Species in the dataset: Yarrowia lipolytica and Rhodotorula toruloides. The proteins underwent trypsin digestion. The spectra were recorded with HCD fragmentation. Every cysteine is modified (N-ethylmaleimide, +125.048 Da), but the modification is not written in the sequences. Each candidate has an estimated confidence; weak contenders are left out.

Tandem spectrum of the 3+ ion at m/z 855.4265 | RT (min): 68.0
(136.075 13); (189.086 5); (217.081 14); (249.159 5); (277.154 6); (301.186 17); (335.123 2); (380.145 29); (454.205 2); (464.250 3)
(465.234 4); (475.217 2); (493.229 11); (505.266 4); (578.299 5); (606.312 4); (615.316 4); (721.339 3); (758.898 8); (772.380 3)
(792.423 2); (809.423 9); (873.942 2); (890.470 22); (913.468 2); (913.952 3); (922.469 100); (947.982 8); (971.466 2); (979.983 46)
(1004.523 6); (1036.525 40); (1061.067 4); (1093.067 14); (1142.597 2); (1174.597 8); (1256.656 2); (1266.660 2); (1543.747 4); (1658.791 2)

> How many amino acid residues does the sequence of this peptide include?
Length: 22 residues.

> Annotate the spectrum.
301.186: y3, 464.250: y4, 792.423: y7, 758.898: y13^2+, 809.423: y14^2+, 873.942: y15^2+, 922.469: y16^2+, 979.983: y17^2+, 1093.067: y19^2+, 1174.597: y20^2+, 217.081: b2, 380.145: b3, 493.229: b4, 606.312: b5, 721.339: b6, 890.470: y16-CH4SO^2+, 913.468: y16-H2O^2+, 913.952: y16-NH3^2+, 947.982: y17-CH4SO^2+, 971.466: y17-NH3^2+, 1061.067: y19-CH4SO^2+, 1142.597: y20-CH4SO^2+, 475.217: b4-H2O, 189.086: a2, 465.234: a4, 249.159: internal-YL-CO, 277.154: internal-YL, 505.266: internal-YLLD, 136.075: imm(Y)

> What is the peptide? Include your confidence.
* SEYLLDPETPLRNPM[Oxidation]TINYPGK, 0.95